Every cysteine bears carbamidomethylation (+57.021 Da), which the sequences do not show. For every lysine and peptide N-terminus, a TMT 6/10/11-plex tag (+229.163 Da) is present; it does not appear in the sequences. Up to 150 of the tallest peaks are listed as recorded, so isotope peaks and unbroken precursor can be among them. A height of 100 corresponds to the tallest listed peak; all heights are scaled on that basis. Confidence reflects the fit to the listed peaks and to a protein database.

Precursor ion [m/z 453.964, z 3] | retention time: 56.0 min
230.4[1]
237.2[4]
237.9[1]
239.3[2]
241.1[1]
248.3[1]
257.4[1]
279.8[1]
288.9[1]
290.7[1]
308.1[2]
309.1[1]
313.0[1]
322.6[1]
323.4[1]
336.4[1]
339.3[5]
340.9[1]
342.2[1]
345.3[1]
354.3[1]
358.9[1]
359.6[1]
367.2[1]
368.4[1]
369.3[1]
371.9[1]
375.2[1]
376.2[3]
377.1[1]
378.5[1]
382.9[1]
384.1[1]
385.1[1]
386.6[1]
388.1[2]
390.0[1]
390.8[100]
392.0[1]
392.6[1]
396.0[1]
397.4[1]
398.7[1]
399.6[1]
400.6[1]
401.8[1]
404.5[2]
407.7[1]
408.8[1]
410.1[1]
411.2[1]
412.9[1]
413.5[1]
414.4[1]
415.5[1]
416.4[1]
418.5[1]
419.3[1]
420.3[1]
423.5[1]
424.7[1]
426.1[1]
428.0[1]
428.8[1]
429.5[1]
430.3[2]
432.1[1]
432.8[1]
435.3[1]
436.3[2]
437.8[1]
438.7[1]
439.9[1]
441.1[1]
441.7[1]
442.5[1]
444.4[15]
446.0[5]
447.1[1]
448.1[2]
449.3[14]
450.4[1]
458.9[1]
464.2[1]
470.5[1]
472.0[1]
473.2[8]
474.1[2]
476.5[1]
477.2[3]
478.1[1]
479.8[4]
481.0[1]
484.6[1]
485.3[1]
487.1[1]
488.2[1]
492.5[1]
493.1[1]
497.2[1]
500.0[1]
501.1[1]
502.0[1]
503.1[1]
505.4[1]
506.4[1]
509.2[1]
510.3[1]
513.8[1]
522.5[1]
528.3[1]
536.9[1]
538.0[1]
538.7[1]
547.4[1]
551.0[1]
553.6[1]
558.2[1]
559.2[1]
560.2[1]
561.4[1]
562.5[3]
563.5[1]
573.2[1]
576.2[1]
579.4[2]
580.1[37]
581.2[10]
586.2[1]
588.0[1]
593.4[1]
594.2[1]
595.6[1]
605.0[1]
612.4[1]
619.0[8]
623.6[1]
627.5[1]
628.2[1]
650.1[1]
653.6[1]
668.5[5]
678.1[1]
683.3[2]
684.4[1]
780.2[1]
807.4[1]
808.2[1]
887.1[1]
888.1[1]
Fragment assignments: {"237.2": "y2++", "339.3": "b5++", "376.2": "y1+", "377.1": "y1+ isotope", "390.8": "y5++", "444.4": "b7++", "473.2": "y2+", "474.1": "y2+ isotope", "479.8": "y7-H2O++", "580.1": "b4+", "581.2": "b4+ isotope", "683.3": "y4+", "684.4": "y4+ isotope"}
Rank 1: GPPVPPLPK
Certainty: 99%
Alternative assignments: -
Modifications: only the fixed ones | Chemical formula: C60[13C]8H112N12[15N]2O14 | Share of listed intensity explained: 67% | Backbone bonds with an ion: 4 of 8 | Residues the ladder does not order: G1-V4, P6-L7

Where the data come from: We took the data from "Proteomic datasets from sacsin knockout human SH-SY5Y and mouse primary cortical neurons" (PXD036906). The sample was sourced from Mus musculus. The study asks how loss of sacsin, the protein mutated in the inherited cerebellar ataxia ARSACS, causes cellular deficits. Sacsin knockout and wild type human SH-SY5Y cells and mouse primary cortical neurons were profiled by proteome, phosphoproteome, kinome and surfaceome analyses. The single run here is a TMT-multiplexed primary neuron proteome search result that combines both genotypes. Proteolysis: trypsin. Precursor fragmentation: CID. Fragment m/z values are accurate only to about 0.5.